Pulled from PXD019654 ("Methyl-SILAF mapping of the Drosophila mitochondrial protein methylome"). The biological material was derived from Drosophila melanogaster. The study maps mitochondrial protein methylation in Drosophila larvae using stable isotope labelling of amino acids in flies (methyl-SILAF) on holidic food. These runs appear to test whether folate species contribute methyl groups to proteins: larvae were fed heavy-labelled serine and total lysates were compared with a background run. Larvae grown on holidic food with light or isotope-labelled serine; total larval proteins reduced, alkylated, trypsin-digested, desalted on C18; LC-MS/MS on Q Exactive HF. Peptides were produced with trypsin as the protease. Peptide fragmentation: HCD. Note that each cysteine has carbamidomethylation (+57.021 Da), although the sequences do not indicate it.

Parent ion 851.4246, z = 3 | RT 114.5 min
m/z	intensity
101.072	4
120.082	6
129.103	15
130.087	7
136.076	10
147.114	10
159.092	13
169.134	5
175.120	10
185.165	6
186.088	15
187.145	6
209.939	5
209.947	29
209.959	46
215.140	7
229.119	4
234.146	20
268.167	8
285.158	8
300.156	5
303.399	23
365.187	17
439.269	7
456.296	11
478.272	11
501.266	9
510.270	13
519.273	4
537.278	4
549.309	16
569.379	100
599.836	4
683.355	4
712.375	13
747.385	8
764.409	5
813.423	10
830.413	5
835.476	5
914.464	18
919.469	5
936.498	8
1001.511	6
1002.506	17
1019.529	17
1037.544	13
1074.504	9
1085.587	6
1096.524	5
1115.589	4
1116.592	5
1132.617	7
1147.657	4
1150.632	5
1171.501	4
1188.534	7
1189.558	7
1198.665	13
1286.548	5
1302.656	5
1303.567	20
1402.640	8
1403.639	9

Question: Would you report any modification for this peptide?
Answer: No, nothing to report.

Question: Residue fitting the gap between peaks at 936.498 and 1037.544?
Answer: That is a gap of 101.046, so it matches threonine (T) (residue mass 101.048).

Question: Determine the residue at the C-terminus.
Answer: K (lysine).

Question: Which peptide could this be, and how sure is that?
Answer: QGTLHGGLTATIVDNCTTYALMSK (near certain)

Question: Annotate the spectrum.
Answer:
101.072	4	a1
120.082	6	none
129.103	15	y1-H2O
130.087	7	y1-NH3
136.076	10	immonium Y
147.114	10	y1
159.092	13	none
169.134	5	none
175.120	10	none
185.165	6	none
186.088	15	b2
187.145	6	int. TL-CO
209.939	5	none
209.947	29	none
209.959	46	none
215.140	7	int. TL
229.119	4	none
234.146	20	y2
268.167	8	none
285.158	8	none
300.156	5	none
303.399	23	none
365.187	17	y3
439.269	7	none
456.296	11	none
478.272	11	y4
501.266	9	none
510.270	13	b11-H2O++
519.273	4	b11++
537.278	4	b5
549.309	16	y5
569.379	100	none
599.836	4	none
683.355	4	none
712.375	13	y6
747.385	8	b8-NH3
764.409	5	b8
813.423	10	y7
830.413	5	none
835.476	5	none
914.464	18	y8
919.469	5	b10-NH3
936.498	8	b10
1001.511	6	none
1002.506	17	none
1019.529	17	b11-H2O
1037.544	13	b11
1074.504	9	y9
1085.587	6	none
1096.524	5	none
1115.589	4	none
1116.592	5	none
1132.617	7	b12-H2O
1147.657	4	none
1150.632	5	b12
1171.501	4	none
1188.534	7	y10
1189.558	7	none
1198.665	13	none
1286.548	5	y11-NH3
1302.656	5	none
1303.567	20	y11
1402.640	8	y12
1403.639	9	y12 iso1

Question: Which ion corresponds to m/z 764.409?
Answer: Ion: b8. m/z: 764.409. Corresponds to the first 8 residues (QGTLHGGL), charge 1+.

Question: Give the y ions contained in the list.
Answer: y1, y2, y3, y4, y5, y6, y7, y8, y9, y10, y11 and y12.

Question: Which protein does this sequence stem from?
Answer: CG16985 protein (BcDNA:RE30174, Q9VZZ6), residues 55 to 78.